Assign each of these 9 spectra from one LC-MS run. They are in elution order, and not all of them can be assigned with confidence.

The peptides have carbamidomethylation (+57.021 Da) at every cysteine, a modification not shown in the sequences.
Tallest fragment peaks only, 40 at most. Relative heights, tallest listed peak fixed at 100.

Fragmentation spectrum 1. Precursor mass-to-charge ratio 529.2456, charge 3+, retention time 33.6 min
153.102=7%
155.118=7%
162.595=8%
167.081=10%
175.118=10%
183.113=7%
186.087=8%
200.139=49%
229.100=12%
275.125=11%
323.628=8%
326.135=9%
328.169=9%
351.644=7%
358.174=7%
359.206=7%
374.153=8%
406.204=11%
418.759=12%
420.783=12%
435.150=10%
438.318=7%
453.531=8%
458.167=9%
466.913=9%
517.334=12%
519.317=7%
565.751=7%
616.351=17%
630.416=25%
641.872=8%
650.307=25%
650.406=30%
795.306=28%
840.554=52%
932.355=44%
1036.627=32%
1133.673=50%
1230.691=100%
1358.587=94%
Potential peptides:
#1 NIPMVVHCNN(+0.98)GSSR (65%)
#2 NIPMVVHCN(+0.98)NGSSR (5%)
#3 other (30%)
The site of the modification is ambiguous.
Precursor neutral mass: 1584.715 Da
Fragment matches for the first candidate:
| m/z | ion |
|---|---|
| 175.12 | y_1 |
| 200.14 | a_2 |
| 328.17 | int(PMV) |
| 406.20 | y_4 |
| 453.53 | y_12^3 |
| 458.17 | y_8-17^2 |
| 565.75 | y_10^2 |
| 795.31 | y_7 |
| 932.36 | y_8 |
| 1358.59 | y_12 |

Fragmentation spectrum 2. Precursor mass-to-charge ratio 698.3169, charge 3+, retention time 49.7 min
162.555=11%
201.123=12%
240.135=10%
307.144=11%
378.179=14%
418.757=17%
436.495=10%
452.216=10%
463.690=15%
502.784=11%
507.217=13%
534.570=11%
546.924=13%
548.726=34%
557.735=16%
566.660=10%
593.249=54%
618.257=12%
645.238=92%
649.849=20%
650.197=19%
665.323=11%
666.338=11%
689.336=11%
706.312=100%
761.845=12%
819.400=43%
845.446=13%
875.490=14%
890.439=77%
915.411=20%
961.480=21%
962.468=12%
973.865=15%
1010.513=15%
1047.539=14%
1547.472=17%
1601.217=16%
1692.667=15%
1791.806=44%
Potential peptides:
#1 HTS(+79.97)PAAPTTSTAALAQEACK (70%)
#2 HT(+79.97)SPAAPTTSTAALAQEACK (20%)
The site of the modification is ambiguous.
Precursor neutral mass: 2091.929 Da
Fragment matches for the first candidate:
| m/z | ion |
|---|---|
| 240.14 | int(PAA) |
| 307.14 | y_2 |
| 378.18 | y_3 |
| 463.69 | b_9-18^2 |
| 507.22 | y_4 |
| 557.74 | b_11-18^2 |
| 593.25 | b_12-18^2 |
| 618.26 | y_5-17 |
| 645.24 | b_6 |
| 706.31 | y_6 |
| 819.40 | y_7 |
| 890.44 | y_8 |
| 961.48 | y_9 |

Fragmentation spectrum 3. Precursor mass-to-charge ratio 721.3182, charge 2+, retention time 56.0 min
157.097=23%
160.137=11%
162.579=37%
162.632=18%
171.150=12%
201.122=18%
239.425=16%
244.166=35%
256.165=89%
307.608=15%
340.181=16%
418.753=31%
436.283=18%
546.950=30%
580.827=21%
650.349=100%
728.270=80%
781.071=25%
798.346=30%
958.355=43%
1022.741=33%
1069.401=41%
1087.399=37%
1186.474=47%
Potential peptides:
#1 GVVVETEGDMT(+79.97)PK (98%)
Explained intensity: 48%; Precursor neutral mass: 1440.622 Da; Order not fixed by the main ion series: G1-V2, T6-E7, G8-T11, P12-K13
Fragment matches:
| m/z | ion |
|---|---|
| 157.10 | b_2 |
| 244.17 | y_2 |
| 256.17 | b_3 |
| 728.27 | y_6 |
| 958.36 | y_8 |
| 1069.40 | y_9-18 |
| 1087.40 | y_9 |
| 1186.47 | y_10 |

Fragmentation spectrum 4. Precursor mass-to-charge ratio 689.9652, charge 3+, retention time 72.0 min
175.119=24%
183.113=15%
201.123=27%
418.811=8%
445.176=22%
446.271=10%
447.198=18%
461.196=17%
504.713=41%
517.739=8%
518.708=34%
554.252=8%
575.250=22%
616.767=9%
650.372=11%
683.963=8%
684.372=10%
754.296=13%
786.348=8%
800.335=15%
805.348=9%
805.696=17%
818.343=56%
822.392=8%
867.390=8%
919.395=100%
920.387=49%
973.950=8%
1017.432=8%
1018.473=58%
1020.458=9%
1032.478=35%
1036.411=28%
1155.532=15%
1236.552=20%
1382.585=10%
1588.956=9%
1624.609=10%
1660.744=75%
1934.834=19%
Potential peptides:
#1 DPEHDHTGFLTEY(+79.97)VATR (90%)
Explained intensity: 47%; Precursor neutral mass: 2066.874 Da; Order not fixed by the main ion series: D1-T7, E12-Y13, V14-T16
Fragment matches:
| m/z | ion |
|---|---|
| 175.12 | y_1 |
| 445.18 | b_8^2 |
| 446.27 | y_4 |
| 518.71 | b_9^2 |
| 575.25 | b_10^2 |
| 616.77 | b_11-18^2 |
| 683.96 | prec-18^3 |
| 786.35 | y_13-18^2 |
| 800.34 | y_6-18 |
| 818.34 | y_6 |
| 919.40 | y_7 |
| 1032.48 | y_8 |
| 1036.41 | b_9 |
| 1236.55 | y_10 |
| 1934.83 | y_16-18 |

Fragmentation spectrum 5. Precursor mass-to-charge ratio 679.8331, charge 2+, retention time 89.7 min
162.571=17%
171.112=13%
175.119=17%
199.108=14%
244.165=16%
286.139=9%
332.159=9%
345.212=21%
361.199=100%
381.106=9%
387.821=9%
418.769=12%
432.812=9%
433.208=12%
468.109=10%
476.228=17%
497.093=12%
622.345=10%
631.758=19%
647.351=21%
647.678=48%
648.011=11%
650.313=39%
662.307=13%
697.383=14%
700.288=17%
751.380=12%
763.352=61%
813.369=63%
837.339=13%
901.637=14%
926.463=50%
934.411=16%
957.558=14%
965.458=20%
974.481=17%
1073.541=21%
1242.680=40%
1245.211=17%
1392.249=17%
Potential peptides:
#1 TPSFIITSS(+79.97)PTK (70%)
#2 TPSFIITS(+79.97)SPTK (15%)
#3 TPSFIIT(+79.97)SSPTK (10%)
The site of the modification is ambiguous.
Precursor neutral mass: 1357.652 Da
Fragment matches for the first candidate:
| m/z | ion |
|---|---|
| 171.11 | a_2 |
| 199.11 | b_2 |
| 286.14 | b_3 |
| 332.16 | int(PSF) |
| 345.21 | y_3 |
| 433.21 | b_4 |
| 700.29 | y_6 |
| 813.37 | y_7 |
| 926.46 | y_8 |
| 1073.54 | y_9 |

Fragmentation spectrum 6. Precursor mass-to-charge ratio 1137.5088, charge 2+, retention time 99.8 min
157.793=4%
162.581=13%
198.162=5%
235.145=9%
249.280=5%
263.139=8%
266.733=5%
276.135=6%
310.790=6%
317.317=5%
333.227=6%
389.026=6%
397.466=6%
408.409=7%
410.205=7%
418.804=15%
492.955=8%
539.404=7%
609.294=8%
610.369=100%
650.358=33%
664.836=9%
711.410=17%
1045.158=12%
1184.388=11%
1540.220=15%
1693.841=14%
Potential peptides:
#1 YVFQAGQSS(+79.97)GEVDDTPPQIR (45%)
#2 YVFQAGQS(+79.97)SGEVDDTPPQIR (40%)
#3 other (15%)
The site of the modification is ambiguous.
Precursor neutral mass: 2273.003 Da
Fragment matches for the first candidate:
| m/z | ion |
|---|---|
| 235.15 | a_2 |
| 263.14 | b_2 |
| 276.14 | int(FQ) |
| 410.21 | b_3 |
| 609.29 | b_5 |
| 610.37 | y_5 |
| 711.41 | y_6 |

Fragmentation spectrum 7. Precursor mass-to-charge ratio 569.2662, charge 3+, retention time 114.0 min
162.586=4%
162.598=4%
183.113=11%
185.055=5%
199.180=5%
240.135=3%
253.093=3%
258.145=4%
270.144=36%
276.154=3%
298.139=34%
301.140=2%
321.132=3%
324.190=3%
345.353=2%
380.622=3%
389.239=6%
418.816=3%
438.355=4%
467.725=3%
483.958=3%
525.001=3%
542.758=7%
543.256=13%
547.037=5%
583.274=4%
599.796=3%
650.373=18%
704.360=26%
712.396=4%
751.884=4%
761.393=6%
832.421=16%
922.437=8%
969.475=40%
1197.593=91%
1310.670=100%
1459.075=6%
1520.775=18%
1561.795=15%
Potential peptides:
#1 DS(+79.97)LILDHQWELEK (99%)
Explained intensity: 64%; Precursor neutral mass: 1704.777 Da; Order not fixed by the main ion series: D1-S2, W9-E10, E12-K13
Fragment matches:
| m/z | ion |
|---|---|
| 185.06 | b_2-98 |
| 253.09 | int(DH) |
| 258.15 | y_2-18 |
| 276.15 | y_2 |
| 298.14 | b_3-98 |
| 389.24 | y_3 |
| 542.76 | y_8^2 |
| 704.36 | y_5 |
| 712.40 | y_11^2 |
| 832.42 | y_6 |
| 969.48 | y_7 |
| 1197.59 | y_9 |
| 1310.67 | y_10 |

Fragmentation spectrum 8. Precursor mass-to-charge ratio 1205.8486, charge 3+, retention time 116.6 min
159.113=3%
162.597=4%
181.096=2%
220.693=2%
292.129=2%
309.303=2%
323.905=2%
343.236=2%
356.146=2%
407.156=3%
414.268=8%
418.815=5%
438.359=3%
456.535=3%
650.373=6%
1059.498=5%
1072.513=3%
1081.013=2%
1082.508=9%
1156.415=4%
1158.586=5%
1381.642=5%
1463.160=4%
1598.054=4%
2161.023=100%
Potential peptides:
#1 SVYQDYDS(+79.97)DSDVPEELKQDYVDEQTGDAPVK selected as M+1 (15%)
#2 SVYQDYDSDS(+79.97)DVPEELKQDYVDEQTGDAPVK selected as M+1 (15%)
#3 S(+79.97)VYQDYDSDSDVPEELKQDYVDEQTGDAPVK selected as M+1 (15%)
#4 SVY(+79.97)QDYDSDSDVPEELKQDYVDEQTGDAPVK selected as M+1 (5%)
#5 other (50%)
The site of the modification is ambiguous.
Precursor neutral mass: 3614.524 Da (M+1 peak)
Fragment matches for the first candidate:
| m/z | ion |
|---|---|
| 159.11 | a_2 |
| 292.13 | int(YQ) |
| 343.24 | y_3 |
| 356.15 | int(PEE) |
| 407.16 | int(YQD) |
| 414.27 | y_4 |
| 1059.50 | y_10 |
| 1072.51 | y_19-17^2 |
| 1081.01 | y_19^2 |
| 1158.59 | y_11 |
| 2161.02 | y_19 |

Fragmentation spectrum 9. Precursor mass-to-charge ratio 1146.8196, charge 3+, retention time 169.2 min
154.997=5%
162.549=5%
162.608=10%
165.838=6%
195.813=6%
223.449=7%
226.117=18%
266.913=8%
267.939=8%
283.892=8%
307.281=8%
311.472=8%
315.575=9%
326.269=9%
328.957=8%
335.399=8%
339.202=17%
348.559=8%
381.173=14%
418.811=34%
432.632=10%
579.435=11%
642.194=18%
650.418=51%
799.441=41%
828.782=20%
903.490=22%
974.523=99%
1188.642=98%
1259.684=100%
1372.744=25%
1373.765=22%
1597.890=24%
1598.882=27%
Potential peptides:
#1 HS(+79.97)HM(+15.99)S(+79.97)SSGS(+79.97)INMLESPQLATLADDVTAALAK (10%)
#2 HS(+79.97)HM(+15.99)SS(+79.97)SGS(+79.97)INMLESPQLATLADDVTAALAK (10%)
#3 HSHM(+15.99)S(+79.97)S(+79.97)SGS(+79.97)INMLESPQLATLADDVTAALAK (10%)
#4 HS(+79.97)HM(+15.99)SSS(+79.97)GS(+79.97)INMLESPQLATLADDVTAALAK (10%)
#5 other (60%)
The site of the modification is ambiguous.
Precursor neutral mass: 3437.437 Da
Fragment matches for the first candidate:
| m/z | ion |
|---|---|
| 226.12 | int(PQ) |
| 339.20 | int(PQL) |
| 642.19 | b_11-98^2 |
| 799.44 | y_16^2 |
| 828.78 | b_14-98^2 |
| 903.49 | y_9 |
| 974.52 | y_10 |
| 1188.64 | y_12 |
| 1259.68 | y_13 |
| 1372.74 | y_14 |
| 1597.89 | y_16 |
| 1598.88 | y_16 isotope |

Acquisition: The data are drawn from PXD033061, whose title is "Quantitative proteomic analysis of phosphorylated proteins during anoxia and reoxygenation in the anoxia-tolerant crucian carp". The biological source of the sample is Carassius carassius. Digestion of the proteins employed trypsin. Instrument: Q Exactive.